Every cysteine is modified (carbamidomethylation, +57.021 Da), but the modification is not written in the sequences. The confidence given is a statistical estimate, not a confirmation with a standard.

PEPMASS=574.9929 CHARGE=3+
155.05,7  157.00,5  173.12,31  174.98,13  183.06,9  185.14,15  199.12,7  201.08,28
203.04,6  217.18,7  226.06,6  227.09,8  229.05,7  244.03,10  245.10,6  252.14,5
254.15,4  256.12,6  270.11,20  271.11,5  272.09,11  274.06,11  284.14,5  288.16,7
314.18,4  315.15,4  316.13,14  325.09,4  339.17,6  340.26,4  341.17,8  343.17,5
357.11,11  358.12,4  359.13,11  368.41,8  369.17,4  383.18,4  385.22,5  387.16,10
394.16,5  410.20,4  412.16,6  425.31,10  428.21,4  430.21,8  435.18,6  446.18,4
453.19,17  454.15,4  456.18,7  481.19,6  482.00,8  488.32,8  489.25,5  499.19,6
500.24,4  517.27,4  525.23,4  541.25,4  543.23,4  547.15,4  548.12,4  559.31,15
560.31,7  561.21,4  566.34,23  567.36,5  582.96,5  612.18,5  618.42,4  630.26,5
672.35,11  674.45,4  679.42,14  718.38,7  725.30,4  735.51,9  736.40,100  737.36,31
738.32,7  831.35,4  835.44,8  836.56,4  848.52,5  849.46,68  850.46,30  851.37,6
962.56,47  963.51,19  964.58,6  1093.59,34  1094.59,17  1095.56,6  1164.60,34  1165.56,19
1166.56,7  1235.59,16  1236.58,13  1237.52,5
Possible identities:
1. LSSSLAAMLIGILHMR(+10): 99%
Mods: a heavy SILAC label on R16
Precursor mass error: +0.5 ppm
Bond coverage: 13 of 15
From protein: Testis-expressed protein 10 (TEX10, Q9NXF1)
Neutral mass: 1721.957 Da
Order taken from the database: L1-S2, S4-L5
Annotation: {"a2": 173.12, "b2-18": 183.06, "y1": 185.14, "b2": 201.08, "b3-18": 270.11, "b3": 288.16, "y2": 316.13, "b4-18": 357.11, "y7^2": 425.31, "y3-18": 435.18, "y3": 453.19, "y3+i": 454.15, "b5": 488.32, "b6-18": 541.25, "b6": 559.31, "b6+i": 560.31, "y4": 566.34, "y4+i": 567.36, "y10^2": 582.96, "y11^2": 618.42, "b7": 630.26, "y5": 679.42, "y6": 736.40, "y6+i": 737.36, "y7": 849.46, "y7+i": 850.46, "y8": 962.56, "y8+i": 963.51, "y9": 1093.59, "y9+i": 1094.59, "y10": 1164.60, "y10+i": 1165.56, "y11": 1235.59, "y11+i": 1236.58}

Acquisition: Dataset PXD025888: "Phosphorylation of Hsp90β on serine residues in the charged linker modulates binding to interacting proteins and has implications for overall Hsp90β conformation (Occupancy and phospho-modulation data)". The biological source of the sample is Homo sapiens. The measurements were made on Orbitrap Fusion. Expect fragment mass errors of up to 0.5 m/z.